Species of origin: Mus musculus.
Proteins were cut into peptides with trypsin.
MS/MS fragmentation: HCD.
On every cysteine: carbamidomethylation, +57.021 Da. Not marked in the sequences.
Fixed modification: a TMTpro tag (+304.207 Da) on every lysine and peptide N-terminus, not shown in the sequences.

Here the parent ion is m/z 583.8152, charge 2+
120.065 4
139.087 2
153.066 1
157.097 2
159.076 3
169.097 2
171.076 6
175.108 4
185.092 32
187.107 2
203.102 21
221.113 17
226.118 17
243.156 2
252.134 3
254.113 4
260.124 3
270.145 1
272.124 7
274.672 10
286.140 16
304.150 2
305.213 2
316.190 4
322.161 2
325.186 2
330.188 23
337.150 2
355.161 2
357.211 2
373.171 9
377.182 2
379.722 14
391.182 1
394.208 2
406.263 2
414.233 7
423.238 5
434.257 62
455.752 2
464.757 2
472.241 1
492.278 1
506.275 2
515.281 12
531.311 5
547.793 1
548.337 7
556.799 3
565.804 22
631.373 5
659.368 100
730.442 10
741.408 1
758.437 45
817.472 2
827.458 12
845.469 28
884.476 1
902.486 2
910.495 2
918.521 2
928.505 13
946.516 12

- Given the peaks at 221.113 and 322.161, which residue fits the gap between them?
  The match is threonine (T): gap 101.048, residue mass 101.048.

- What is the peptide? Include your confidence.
  - EPQVSTTT, probability 0.99

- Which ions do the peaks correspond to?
  120.065 y1
221.113 y2
322.161 y3
434.257 b1
531.311 b2
659.368 b3
758.437 b4
845.469 b5
946.516 b6
203.102 y2-H2O
304.150 y3-H2O
391.182 y4-H2O
741.408 b4-NH3
827.458 b5-H2O
928.505 b6-H2O
406.263 a1
631.373 a3
730.442 a4
817.472 a5
918.521 a6
169.097 internal VS-H2O
187.107 internal VS
226.118 internal PQ
325.186 internal PQV
305.213 tag ion

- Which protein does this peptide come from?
  Receptor-type tyrosine-protein phosphatase zeta (Ptprz1, B9EKR1), residues 458 to 465.

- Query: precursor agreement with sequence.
  That is an error of +0.6 ppm, since the calculated m/z is 583.8148.